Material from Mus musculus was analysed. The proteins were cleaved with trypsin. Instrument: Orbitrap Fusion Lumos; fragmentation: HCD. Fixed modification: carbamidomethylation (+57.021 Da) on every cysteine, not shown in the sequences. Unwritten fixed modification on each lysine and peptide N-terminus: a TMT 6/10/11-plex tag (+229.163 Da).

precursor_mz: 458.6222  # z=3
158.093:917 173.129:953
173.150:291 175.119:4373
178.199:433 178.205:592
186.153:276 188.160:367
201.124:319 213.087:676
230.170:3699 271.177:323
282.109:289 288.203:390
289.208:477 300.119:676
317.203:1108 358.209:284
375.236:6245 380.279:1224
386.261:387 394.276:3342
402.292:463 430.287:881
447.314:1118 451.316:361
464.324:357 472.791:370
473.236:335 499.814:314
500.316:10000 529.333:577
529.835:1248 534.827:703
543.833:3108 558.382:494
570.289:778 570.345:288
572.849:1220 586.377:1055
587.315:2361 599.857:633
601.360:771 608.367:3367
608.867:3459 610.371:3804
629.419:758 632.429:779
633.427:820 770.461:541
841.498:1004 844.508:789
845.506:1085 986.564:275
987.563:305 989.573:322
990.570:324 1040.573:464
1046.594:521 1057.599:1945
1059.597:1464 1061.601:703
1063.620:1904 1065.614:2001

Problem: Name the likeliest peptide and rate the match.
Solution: SLKPDSIR - 0.99

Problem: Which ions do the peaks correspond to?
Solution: {"y1-NH3": 158.093, "internal SI-CO": 173.129, "y1": 175.119, "internal SI": 201.124, "internal PD": 213.087, "intact tag": 230.170, "y2-NH3": 271.177, "internal PDS-H2O": 282.109, "y2": 288.203, "a1": 289.208, "internal PDS": 300.119, "b1": 317.203, "y3-NH3": 358.209, "y3": 375.236, "b3(2+)": 394.276, "a2": 402.292, "b2": 430.287, "y6(2+)": 472.791, "y4-NH3": 473.236, "b5(2+)": 500.316, "y7(2+)": 529.333, "b6-H2O(2+)": 534.827, "b6(2+)": 543.833, "y5-NH3": 570.289, "internal KPD": 570.345, "y5": 587.315}

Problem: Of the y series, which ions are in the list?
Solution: y1, y2, y3, y5, y6 and y7.

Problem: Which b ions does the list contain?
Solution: b1, b2, b3, b5 and b6.

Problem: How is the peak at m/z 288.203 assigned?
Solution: m/z 288.203 represents y2, namely the last 2 residues (IR), charge 1+.